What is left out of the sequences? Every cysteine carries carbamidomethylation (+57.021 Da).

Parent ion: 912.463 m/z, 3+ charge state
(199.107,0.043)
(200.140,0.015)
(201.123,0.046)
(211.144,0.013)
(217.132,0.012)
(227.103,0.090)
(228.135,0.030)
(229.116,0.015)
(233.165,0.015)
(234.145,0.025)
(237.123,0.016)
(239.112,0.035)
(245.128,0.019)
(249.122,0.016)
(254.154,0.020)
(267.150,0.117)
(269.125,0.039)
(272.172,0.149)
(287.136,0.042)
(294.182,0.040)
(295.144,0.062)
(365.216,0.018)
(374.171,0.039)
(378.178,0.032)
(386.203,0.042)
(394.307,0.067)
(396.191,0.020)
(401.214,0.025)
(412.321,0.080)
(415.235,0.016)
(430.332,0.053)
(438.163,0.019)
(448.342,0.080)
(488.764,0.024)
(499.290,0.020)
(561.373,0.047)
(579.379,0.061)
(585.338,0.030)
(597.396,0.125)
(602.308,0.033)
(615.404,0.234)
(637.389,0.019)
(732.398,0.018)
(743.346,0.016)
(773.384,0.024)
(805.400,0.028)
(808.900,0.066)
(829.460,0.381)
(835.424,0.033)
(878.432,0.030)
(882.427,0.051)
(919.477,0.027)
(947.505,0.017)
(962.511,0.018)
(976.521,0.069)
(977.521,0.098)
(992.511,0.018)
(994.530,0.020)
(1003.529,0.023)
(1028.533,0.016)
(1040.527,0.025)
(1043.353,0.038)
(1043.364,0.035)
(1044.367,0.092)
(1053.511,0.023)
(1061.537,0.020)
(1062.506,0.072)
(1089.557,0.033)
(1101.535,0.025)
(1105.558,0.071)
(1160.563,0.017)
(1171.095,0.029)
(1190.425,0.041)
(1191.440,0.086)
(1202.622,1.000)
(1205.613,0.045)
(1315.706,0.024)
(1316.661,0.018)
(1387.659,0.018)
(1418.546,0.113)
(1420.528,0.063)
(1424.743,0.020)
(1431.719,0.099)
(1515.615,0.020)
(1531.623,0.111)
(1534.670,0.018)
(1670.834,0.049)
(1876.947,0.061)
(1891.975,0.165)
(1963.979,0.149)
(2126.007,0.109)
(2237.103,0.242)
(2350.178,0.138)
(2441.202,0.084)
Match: GTQVLLCSLFAPVCLDRPLYPCR
Estimated confidence: fairly confident
Runners-up: none
Theoretical neutral mass: 2734.3757 Da; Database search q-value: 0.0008
What each peak is: [(269.125, "b3-H2O"), (287.136, "b3"), (386.203, "b4"), (499.290, "b5"), (773.384, "y12^2"), (805.400, "y6"), (808.900, "y13^2"), (882.427, "y14^2"), (1053.511, "y17-H2O^2"), (1062.506, "y17^2"), (1876.947, "y15"), (1963.979, "y16"), (2237.103, "y18"), (2350.178, "y19")]

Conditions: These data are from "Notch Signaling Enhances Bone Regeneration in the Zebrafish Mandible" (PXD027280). The sample was sourced from Danio rerio. Recorded for this sample: material: regenerating mandible tissue. Cleaved with trypsin. Instrument used: Q Exactive HF. Note that fragments of known charge are reported as if singly charged.